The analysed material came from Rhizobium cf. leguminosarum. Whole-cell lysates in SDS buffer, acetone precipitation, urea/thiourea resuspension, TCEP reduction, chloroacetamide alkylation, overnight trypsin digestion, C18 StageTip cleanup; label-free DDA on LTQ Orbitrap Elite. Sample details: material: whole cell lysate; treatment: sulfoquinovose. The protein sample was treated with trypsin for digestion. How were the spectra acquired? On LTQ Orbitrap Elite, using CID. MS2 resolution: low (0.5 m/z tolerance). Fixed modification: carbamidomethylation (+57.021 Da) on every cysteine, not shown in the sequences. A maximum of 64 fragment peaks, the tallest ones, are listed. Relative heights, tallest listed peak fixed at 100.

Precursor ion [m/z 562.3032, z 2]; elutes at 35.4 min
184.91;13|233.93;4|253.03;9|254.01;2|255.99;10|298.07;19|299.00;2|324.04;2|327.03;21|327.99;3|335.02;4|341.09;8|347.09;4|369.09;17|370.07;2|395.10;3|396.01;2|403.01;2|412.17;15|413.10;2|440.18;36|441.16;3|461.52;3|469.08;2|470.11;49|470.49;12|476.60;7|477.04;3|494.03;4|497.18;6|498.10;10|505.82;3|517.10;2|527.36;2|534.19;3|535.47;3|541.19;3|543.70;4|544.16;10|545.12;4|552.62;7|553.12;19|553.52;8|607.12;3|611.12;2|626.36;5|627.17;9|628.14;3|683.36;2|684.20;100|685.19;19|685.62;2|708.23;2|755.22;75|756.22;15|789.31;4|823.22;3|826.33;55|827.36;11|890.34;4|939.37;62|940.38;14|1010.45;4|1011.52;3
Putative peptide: IALAAGEYTSK
Reliability: 99%
Precursor mass error: -0.2 ppm
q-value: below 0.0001
Observed mass: 1122.592 Da
Assignments:
184.91;13 [b_2]|233.93;4 [y_2]|253.03;9 [none]|254.01;2 [none]|255.99;10 [none]|298.07;19 [b_3]|299.00;2 [none]|324.04;2 [none]|327.03;21 [none]|327.99;3 [none]|335.02;4 [y_3]|341.09;8 [a_4]|347.09;4 [none]|369.09;17 [b_4]|370.07;2 [b_4 iso1]|395.10;3 [none]|396.01;2 [none]|403.01;2 [none]|412.17;15 [a_5]|413.10;2 [none]|440.18;36 [b_5]|441.16;3 [b_5 iso1]|461.52;3 [none]|469.08;2 [none]|470.11;49 [y_9++]|470.49;12 [none]|476.60;7 [none]|477.04;3 [none]|494.03;4 [none]|497.18;6 [b_6]|498.10;10 [y_4]|505.82;3 [y_10++]|517.10;2 [none]|527.36;2 [none]|534.19;3 [none]|535.47;3 [none]|541.19;3 [none]|543.70;4 [none]|544.16;10 [none]|545.12;4 [none]|552.62;7 [none]|553.12;19 [precursor-H2O++]|553.52;8 [none]|607.12;3 [none]|611.12;2 [none]|626.36;5 [b_7]|627.17;9 [y_5]|628.14;3 [y_5 iso1]|683.36;2 [none]|684.20;100 [y_6]|685.19;19 [y_6 iso1]|685.62;2 [none]|708.23;2 [none]|755.22;75 [y_7]|756.22;15 [y_7 iso1]|789.31;4 [b_8]|823.22;3 [none]|826.33;55 [y_8]|827.36;11 [y_8 iso1]|890.34;4 [b_9]|939.37;62 [y_9]|940.38;14 [y_9 iso1]|1010.45;4 [y_10]|1011.52;3 [y_10 iso1]